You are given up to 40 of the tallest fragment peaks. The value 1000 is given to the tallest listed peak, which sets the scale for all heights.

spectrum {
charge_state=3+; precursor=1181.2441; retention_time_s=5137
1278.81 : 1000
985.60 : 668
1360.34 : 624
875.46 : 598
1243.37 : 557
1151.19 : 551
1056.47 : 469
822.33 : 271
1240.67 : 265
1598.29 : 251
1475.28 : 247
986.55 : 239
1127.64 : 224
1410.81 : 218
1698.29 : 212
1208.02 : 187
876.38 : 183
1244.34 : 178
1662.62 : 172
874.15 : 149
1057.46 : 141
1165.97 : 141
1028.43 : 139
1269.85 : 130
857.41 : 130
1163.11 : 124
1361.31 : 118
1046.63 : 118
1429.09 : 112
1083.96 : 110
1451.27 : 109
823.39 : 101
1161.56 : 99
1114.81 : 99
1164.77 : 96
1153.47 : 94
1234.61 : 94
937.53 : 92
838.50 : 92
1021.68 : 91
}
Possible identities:
1) ILVISDSKEPEYLEGEGAEQ(+0.98)ILAAYTENMEAK 0.40
2) ILVISDSKEPEYLEGEGAEQILAAYTENMEAK picked at isotope +1 0.15
3) ILVISDSKEPEYLEGEGAEQILAAYTEN(+0.98)MEAK 0.10
Observed mass: 3540.710 Da
Labelled peaks for the leading candidate:
* 822.33 = y7
* 823.39 = y7 isotope
* 838.50 = b8-H2O
* 985.60 = y8 or b9
* 1021.68 = b19-H2O++
* 1028.43 = y19++
* 1056.47 = y9
* 1057.46 = y9 isotope
* 1127.64 = y10
* 1165.97 = y21++
* 1208.02 = b22++
* 1240.67 = y11
* 1243.37 = b23++
* 1278.81 = y23++ or b24++
* 1451.27 = y26++
* 1598.29 = b29++
* 1698.29 = b31++

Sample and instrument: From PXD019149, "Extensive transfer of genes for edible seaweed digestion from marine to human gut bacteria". Biological source: Bacteroides thetaiotaomicron. Recorded for this sample: strain: 3731. Digested with trypsin. Precursors were fragmented using CID; instrument: LTQ Orbitrap Classic. MS2 resolution: low (0.5 m/z tolerance).